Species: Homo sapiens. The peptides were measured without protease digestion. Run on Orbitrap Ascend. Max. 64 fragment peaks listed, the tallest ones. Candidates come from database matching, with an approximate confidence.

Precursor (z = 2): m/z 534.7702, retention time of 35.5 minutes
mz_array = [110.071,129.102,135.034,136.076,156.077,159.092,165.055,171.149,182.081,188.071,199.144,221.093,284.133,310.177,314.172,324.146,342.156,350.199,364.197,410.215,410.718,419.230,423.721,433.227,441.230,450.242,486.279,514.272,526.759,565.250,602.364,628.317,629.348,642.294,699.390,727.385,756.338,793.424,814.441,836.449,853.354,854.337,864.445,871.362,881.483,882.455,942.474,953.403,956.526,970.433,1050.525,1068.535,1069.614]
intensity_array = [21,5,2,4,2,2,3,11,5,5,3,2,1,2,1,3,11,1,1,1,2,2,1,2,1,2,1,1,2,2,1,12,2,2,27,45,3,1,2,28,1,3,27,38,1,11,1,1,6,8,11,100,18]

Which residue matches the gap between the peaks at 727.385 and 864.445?
The spacing comes out at 137.060. That corresponds to histidine (H), residue mass 137.059.

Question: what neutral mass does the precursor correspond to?
M = (m/z − 1.00728) × 2 = 1067.526 Da.

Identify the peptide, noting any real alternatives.
SARQANVHW
Match probability: 0.99
Lower-ranked matches: none

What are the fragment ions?
y2 (342.156), b5 (514.272), b6 (628.317), b7 (727.385), b7^2+ (364.197), b8 (864.445), y2-H2O (324.146), b8-H2O^2+ (423.721), a5 (486.279), a7 (699.390), a8 (836.449), p (1068.535), immonium H (110.071), immonium W (159.092)

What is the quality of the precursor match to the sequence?
Calculation gives m/z 534.7703, hence an error of -0.2 ppm.

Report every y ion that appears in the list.
y2.

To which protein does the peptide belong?
G patch domain-containing protein 2-like (GPATCH2L, Q9NWQ4), residues 396 to 404.

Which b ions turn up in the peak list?
b5, b6, b7 and b8.